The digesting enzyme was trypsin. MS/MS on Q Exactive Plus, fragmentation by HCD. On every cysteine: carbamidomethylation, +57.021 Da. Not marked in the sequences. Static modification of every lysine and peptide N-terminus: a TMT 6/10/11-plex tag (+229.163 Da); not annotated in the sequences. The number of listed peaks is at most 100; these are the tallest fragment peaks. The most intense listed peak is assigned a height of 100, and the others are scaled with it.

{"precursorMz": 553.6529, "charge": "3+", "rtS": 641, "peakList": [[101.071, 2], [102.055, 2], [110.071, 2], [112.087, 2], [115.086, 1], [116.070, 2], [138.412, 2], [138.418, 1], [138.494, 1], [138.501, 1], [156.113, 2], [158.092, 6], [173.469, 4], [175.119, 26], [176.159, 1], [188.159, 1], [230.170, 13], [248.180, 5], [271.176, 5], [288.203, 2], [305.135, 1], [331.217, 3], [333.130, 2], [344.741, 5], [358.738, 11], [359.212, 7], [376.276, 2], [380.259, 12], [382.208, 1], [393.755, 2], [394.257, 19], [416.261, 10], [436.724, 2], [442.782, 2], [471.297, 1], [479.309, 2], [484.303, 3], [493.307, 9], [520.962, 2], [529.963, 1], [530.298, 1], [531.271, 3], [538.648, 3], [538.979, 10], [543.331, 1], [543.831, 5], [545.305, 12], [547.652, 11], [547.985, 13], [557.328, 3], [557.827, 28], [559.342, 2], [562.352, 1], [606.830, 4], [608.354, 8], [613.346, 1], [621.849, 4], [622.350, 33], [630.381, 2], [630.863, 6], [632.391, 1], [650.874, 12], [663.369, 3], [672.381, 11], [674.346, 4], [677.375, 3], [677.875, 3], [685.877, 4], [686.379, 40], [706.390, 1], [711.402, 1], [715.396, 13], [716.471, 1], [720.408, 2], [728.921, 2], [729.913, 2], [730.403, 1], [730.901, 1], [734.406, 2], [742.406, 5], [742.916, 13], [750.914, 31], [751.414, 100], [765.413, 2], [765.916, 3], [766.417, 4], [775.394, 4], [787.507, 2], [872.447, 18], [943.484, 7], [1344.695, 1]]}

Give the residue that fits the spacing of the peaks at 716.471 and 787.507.
The two peaks differ by 71.036; this matches alanine (A), residue mass 71.037.

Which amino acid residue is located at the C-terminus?
R, arginine.

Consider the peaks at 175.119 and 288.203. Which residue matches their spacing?
That is a gap of 113.084, so it matches leucine or isoleucine (L/I) (residue mass 113.084).

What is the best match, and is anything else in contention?
EKAPTEEQLR, probability 0.99

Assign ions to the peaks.
101.07 (Imm-Q); 102.06 (Imm-E); 112.09 (Imm-R-17); 158.09 (y(1)-17); 175.12 (y(1)); 230.17 (tag ion); 271.18 (y(2)-17); 288.20 (y(2)); 331.22 (a(1)); 358.74 (b(2)^2+); 359.21 (b(1)); 394.26 (b(3)^2+); 416.26 (y(3)); 436.72 (y(7)^2+); 442.78 (b(4)^2+); 484.30 (b(5)-18^2+); 493.31 (b(5)^2+); 545.31 (y(4)); 547.65 (p-18^3+); 547.99 (p-18^3+ isotope); 557.83 (b(6)^2+); 613.35 (b(7)-18^2+); 622.35 (b(7)^2+); 650.87 (y(9)^2+); 674.35 (y(5)); 677.38 (b(8)-18^2+); 677.88 (b(8)-18^2+ isotope); 686.38 (b(8)^2+); 716.47 (b(2)); 734.41 (b(9)-17^2+); 742.92 (b(9)^2+); 775.39 (y(6)); 787.51 (b(3)); 872.45 (y(7)); 943.48 (y(8))

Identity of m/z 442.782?
Ion: b(4)^2+. m/z: 442.782. Corresponds to the first 4 residues (EKAP), charge 2+.

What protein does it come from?
Putative transcription elongation factor (CTHT_0060860, G0SF55, Chaetomium thermophilum), residues 35 to 44.

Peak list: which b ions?
b1, b2, b3, b4, b5, b6, b7, b8 and b9.